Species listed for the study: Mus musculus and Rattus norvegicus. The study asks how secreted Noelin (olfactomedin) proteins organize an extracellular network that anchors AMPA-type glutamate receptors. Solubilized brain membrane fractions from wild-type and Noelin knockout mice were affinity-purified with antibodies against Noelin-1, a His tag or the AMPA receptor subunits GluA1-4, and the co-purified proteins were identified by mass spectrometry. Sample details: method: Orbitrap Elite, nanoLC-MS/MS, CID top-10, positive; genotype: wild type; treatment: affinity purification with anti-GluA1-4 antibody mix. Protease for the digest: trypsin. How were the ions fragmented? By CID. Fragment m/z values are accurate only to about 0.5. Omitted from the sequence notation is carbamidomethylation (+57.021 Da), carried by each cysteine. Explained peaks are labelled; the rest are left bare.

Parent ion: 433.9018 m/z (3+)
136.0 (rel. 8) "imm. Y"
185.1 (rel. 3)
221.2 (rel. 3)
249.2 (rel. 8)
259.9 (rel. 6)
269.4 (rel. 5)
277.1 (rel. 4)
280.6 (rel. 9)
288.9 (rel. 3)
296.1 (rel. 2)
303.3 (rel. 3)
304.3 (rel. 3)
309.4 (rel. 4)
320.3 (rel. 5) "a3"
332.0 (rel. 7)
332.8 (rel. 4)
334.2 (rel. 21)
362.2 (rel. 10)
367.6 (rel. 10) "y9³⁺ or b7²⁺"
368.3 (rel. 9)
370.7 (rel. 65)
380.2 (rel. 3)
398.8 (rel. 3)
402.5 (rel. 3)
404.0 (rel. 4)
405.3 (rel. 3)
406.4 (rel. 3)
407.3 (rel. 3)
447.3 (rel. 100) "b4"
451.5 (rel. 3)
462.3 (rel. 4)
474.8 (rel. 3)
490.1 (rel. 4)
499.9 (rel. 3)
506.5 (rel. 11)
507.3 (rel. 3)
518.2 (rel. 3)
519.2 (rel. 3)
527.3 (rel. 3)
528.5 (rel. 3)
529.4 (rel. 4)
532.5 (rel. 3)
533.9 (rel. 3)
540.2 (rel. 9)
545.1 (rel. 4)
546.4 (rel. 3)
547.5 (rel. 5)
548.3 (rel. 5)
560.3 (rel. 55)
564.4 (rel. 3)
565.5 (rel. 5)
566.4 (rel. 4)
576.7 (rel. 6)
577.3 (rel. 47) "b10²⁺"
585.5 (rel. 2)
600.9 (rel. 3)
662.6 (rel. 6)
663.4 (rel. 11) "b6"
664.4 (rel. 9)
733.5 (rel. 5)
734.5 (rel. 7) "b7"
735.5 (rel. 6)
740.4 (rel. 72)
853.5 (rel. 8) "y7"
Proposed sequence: EAFVT[Formyl]SAYKKK [long shot]; EAFVTS[Formyl]AYKKK [long shot]; EAFVTSAYKK[Formyl]K [long shot]
Observed mass: 1298.684 Da